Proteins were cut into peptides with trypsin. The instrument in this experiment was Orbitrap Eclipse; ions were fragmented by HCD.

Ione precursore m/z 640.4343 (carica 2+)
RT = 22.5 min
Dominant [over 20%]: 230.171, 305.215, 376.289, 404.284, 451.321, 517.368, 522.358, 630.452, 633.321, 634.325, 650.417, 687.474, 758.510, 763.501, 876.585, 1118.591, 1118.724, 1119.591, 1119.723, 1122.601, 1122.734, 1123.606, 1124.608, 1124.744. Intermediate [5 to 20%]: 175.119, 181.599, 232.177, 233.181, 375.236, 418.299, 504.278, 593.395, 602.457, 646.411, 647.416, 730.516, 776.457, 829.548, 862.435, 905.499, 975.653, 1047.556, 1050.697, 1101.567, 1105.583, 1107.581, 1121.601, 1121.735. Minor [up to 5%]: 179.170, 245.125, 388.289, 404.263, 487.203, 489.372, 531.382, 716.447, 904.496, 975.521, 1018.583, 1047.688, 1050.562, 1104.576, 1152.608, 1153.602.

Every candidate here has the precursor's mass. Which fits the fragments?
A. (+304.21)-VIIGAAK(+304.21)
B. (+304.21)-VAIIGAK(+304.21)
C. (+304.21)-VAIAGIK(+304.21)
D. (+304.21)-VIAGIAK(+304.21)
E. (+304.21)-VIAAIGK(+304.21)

A = (+304.21)-VIIGAAK(+304.21). Matched fragment ions of the b and y series: 12 for A, 6 for B, 4 for C, 8 for D and 6 for E.

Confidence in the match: almost certain, 99%
Identified fragments: 451.321 = y1; 522.358 = y2; 593.395 = y3; 650.417 = y4; 763.501 = y5; 876.585 = y6; 404.284 = b1; 517.368 = b2; 630.452 = b3; 687.474 = b4; 758.510 = b5; 829.548 = b6; 376.289 = a1; 489.372 = a2; 602.457 = a3; 730.516 = a5; 305.215 = cleaved tag